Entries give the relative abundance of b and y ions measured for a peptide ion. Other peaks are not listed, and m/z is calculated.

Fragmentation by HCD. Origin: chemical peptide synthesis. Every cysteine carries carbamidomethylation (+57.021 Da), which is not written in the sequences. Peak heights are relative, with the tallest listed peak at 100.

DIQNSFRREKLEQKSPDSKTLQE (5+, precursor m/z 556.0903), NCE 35
148.060/100 = y1
229.118/20 = b2
276.119/8 = y2
357.177/2 = b3
389.203/1 = y3
459.232/22 = y8++
463.253/1 = b11+++
502.748/2 = y9++
509.265/2 = b8++
587.307/2 = y15+++
591.652/12 = b14+++
618.346/5 = y5
620.662/18 = b15+++
637.834/22 = b10++
639.341/3 = y16+++
691.355/8 = b17+++
694.376/3 = b11++
705.378/10 = y6
720.366/9 = b18+++
758.897/9 = b12++
796.747/2 = b20+++
807.422/10 = y20+++
820.405/5 = y7
822.926/8 = b13++
834.442/5 = b21+++
886.974/7 = b14++
917.457/8 = y8
930.490/3 = b15++
1004.490/2 = y9
1036.530/2 = b17++

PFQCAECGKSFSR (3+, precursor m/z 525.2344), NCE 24
175.119/1 = y1
245.128/29 = b2
373.187/16 = b3
409.219/5 = y3
421.203/18 = y7++
485.724/5 = y8++
496.251/17 = y4
521.243/12 = y9++
533.218/3 = b4
601.258/48 = y10++
604.255/3 = b5
624.346/2 = y5
656.776/49 = b11++
665.287/100 = y11++
681.368/7 = y6
733.297/3 = b6
738.822/70 = y12++
841.398/3 = y7

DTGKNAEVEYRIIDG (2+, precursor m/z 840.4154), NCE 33
191.066/5 = y2
217.082/16 = b2
304.150/3 = y3
402.198/17 = b4
516.241/41 = b5
573.336/16 = y5
587.278/20 = b6
632.302/22 = b11++
688.844/17 = b12++
703.867/21 = y12++
716.321/11 = b7
732.378/23 = y13++
736.399/66 = y6
745.386/17 = b13++
782.902/21 = y14++
802.899/23 = b14++
815.389/6 = b8
865.441/65 = y7
944.432/4 = b9
964.510/73 = y8
1093.552/63 = y9
1164.589/90 = y10
1278.632/100 = y11

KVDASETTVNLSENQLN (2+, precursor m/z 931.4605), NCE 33
133.061/78 = y1
228.171/11 = b2
246.145/65 = y2
343.198/27 = b3
374.203/15 = y3
414.235/27 = b4
416.706/3 = b8++
466.240/7 = b9++
488.246/15 = y4
501.267/22 = b5
523.262/20 = b10++
579.804/25 = b11++
617.289/3 = y5
623.320/13 = b12++
630.309/41 = b6
704.321/15 = y6
731.357/36 = b7
744.862/11 = b14++
808.892/44 = b15++
817.405/5 = y7
832.405/45 = b8
865.434/9 = b16++
931.473/100 = b9
1030.516/3 = y9
1045.516/55 = b10
1158.600/43 = b11
1245.632/11 = b12
1374.675/6 = b13
1488.718/3 = b14

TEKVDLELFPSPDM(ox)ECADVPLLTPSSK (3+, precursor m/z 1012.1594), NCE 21
147.113/1 = y1
321.177/1 = y3
359.193/2 = b3
418.230/32 = y4
421.753/5 = y8++
458.261/2 = b4
519.277/19 = y5
538.287/1 = b9++
573.288/3 = b5
586.814/1 = b10++
632.361/4 = y6
644.334/1 = y12++
686.372/4 = b6
745.445/2 = y7
782.373/2 = y14++
809.887/2 = b14++
815.415/8 = b7
842.498/55 = y8
874.408/3 = b15++
888.413/25 = y16++
928.499/32 = b8
931.929/3 = y17++
941.567/7 = y9
954.424/3 = b16++
980.456/100 = y18++
989.942/5 = b17++
1047.456/6 = b18++
1053.990/36 = y19++
1056.594/10 = y10
1075.567/57 = b9
1096.990/22 = b19++
1110.532/4 = y20++
1127.631/7 = y11
1172.620/2 = b10
1175.053/2 = y21++
1202.058/1 = b21++
1231.595/2 = y22++
1258.600/3 = b22++
1259.652/17 = b11
1287.661/4 = y12
1309.124/4 = b23++
1416.704/2 = y13
1471.731/2 = b13
1775.819/1 = y16
1862.851/1 = y17

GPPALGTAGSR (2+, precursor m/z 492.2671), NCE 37
155.081/30 = b2
175.119/5 = y1
252.134/10 = b3
262.151/1 = y2
319.172/2 = y3
323.171/9 = b4
390.210/3 = y4
415.230/3 = y9++
436.255/3 = b5
463.756/4 = y10++
491.257/4 = y5
493.277/1 = b6
548.279/31 = y6
661.363/20 = y7
732.400/19 = y8
829.453/100 = y9

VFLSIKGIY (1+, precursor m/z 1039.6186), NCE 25
247.144/6 = b2
360.228/7 = b3
447.260/18 = b4
480.282/39 = y4
560.344/16 = b5
593.366/7 = y5
680.398/10 = y6
688.439/12 = b6
745.461/41 = b7
793.482/5 = y7
858.545/100 = b8
940.550/2 = y8

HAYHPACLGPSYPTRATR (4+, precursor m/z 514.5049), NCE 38
175.119/54 = y1
209.103/44 = b2
255.116/14 = b4++
276.167/3 = y2
303.643/13 = b5++
339.161/17 = b6++
347.204/9 = y3
351.206/13 = y6++
372.167/49 = b3
419.177/23 = b7++
432.738/5 = y7++
476.254/11 = y8++
504.229/3 = b9++
509.226/85 = b4
516.265/11 = y14+++
524.780/39 = y9++
553.291/100 = y10++
609.833/41 = y11++
677.315/4 = b6
689.848/82 = y12++
701.405/12 = y6
725.367/42 = y13++
773.893/41 = y14++

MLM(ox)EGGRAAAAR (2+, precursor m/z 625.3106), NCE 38
175.119/93 = y1
245.132/56 = b2
246.156/10 = y2
317.193/7 = y3
336.699/7 = y7++
365.209/100 = y8++
388.230/16 = y4
429.731/21 = y9++
459.267/24 = y5
503.248/7 = y10++
1075.502/12 = b11

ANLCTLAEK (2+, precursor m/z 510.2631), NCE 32
147.113/21 = y1
186.087/86 = b2
276.155/16 = y2
299.171/38 = b3
347.193/37 = y3
361.181/3 = y6++
417.723/7 = y7++
460.277/19 = y4
474.745/2 = y8++
561.324/69 = y5
721.355/100 = y6
834.439/70 = y7
948.482/6 = y8

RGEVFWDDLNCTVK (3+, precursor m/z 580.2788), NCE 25
147.113/7 = y1
246.181/3 = y2
295.158/1 = b5++
311.155/1 = y5++
343.172/4 = b3
347.229/4 = y3
367.697/3 = y6++
388.198/7 = b6++
425.210/2 = y7++
442.241/36 = b4
445.711/1 = b7++
482.724/2 = y8++
503.225/2 = b8++
507.260/8 = y4
559.767/1 = b9++
575.763/7 = y9++
589.309/100 = b5
616.788/1 = b10++
621.302/35 = y5
649.298/1 = y10++
696.804/1 = b11++
734.387/15 = y6
763.353/1 = y12++
775.389/12 = b6
796.862/1 = b13++
849.413/27 = y7
890.416/7 = b7
964.440/37 = y8
1005.442/18 = b8
1118.526/2 = b9
1150.520/7 = y9
1232.569/1 = b10

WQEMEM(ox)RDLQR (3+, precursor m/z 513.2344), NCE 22
175.119/1 = y1
315.145/16 = b2
416.262/2 = y3
417.716/8 = y6++
444.188/1 = b3
482.237/5 = y7++
547.758/12 = y8++
612.279/100 = y9++
676.308/46 = y10++